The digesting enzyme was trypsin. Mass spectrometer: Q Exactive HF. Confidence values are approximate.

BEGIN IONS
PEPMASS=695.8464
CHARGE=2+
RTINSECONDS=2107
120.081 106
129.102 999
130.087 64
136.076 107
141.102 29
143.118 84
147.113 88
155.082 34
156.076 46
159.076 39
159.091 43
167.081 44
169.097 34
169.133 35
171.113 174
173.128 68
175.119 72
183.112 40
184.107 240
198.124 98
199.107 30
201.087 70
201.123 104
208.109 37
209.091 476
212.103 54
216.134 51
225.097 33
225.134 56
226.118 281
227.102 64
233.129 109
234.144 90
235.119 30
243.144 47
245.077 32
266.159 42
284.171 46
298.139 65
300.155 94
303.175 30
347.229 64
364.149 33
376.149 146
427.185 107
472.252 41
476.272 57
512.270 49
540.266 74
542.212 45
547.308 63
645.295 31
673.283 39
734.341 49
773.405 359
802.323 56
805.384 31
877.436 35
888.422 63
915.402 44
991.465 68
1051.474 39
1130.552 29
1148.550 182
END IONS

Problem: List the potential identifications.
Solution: NKPYDPEAELSK
Probability correct: 99%

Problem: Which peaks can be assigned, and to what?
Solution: 129.102 (y1-H2O); 130.087 (y1-NH3); 136.076 (Imm-Y); 147.113 (y1); 216.134 (y2-H2O); 225.134 (b2-H2O); 226.118 (b2-NH3); 234.144 (y2); 243.144 (b2); 298.139 (int. PEA); 347.229 (y3); 376.149 (int. PYD); 427.185 (int. PEAE); 476.272 (y4); 540.266 (int. PEAEL); 547.308 (y5); 673.283 (int. PYDPEA); 773.405 (y7); 888.422 (y8); 1051.474 (y9); 1130.552 (y10-H2O); 1148.550 (y10)
Apparently also in the isolation window: VAEVNAAFDSTHK (2+, m/z 694.84): 171.113 (b2); 284.171 (y2); 300.155 (b3); 472.252 (y4); 734.341 (y6); 805.384 (y7)